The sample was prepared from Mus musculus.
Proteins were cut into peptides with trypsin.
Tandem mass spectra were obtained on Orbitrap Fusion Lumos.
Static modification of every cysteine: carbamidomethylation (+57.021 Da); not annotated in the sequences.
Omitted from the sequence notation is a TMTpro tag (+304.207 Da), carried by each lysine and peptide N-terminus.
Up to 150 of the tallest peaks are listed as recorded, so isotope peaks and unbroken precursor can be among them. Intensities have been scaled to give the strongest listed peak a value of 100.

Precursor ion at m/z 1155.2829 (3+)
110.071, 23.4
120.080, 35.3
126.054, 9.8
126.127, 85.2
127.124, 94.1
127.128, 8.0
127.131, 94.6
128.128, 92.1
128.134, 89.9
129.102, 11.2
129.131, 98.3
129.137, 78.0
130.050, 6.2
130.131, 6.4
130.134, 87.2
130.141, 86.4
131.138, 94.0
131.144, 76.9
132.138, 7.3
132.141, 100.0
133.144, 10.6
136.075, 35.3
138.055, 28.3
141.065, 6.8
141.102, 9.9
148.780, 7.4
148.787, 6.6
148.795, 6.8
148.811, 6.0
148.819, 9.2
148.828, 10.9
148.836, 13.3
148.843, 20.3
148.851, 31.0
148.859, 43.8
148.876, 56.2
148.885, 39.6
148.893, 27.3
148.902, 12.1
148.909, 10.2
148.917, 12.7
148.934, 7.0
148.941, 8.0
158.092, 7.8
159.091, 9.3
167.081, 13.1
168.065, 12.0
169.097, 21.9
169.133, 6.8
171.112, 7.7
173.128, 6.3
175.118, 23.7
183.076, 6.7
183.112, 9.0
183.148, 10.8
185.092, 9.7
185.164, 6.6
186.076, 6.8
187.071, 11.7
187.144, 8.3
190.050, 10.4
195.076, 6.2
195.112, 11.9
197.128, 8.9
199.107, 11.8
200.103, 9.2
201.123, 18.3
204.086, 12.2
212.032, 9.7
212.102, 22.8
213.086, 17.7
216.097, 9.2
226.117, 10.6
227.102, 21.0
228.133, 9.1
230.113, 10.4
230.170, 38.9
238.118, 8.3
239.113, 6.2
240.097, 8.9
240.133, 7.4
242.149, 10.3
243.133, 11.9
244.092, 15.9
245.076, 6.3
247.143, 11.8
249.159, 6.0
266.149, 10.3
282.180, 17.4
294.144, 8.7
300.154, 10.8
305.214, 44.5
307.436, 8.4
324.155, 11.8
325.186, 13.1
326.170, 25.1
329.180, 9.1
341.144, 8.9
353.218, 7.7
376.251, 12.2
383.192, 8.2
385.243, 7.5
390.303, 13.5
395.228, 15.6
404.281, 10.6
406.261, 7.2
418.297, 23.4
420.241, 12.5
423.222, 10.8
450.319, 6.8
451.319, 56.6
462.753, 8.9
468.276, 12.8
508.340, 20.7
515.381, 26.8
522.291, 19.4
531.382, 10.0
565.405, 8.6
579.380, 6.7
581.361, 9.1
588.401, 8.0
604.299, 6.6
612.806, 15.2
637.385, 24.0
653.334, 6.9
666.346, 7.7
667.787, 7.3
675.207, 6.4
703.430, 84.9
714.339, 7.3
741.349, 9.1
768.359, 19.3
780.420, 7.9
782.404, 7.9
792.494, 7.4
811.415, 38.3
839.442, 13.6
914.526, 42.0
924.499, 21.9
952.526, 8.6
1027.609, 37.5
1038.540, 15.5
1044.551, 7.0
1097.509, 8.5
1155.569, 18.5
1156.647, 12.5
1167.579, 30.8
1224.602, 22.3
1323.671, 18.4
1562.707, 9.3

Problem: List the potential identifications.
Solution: YLDDLNEGVYIQQTLETVLLSEDGK
Confidence: confident

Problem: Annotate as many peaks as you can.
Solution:
m/z 132.141: reporter
m/z 129.131: reporter
m/z 127.131: reporter
m/z 127.124: reporter
m/z 131.138: reporter
m/z 128.128: reporter
m/z 128.134: reporter
m/z 130.134: reporter
m/z 130.141: reporter
m/z 126.127: reporter
m/z 129.137: reporter
m/z 131.144: reporter
m/z 451.319: y1
m/z 305.214: whole tag
m/z 811.415: b4
m/z 136.075: imm. Y
m/z 1167.579: b7
m/z 1224.602: b8
m/z 924.499: b5
m/z 508.340: y2
m/z 1323.671: b9
m/z 1038.540: b6
m/z 839.442: y5
m/z 468.276: b1
m/z 133.144: reporter
m/z 581.361: b2
m/z 952.526: y6
m/z 127.128: reporter
m/z 132.138: reporter
m/z 130.131: reporter

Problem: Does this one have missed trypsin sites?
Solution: None present.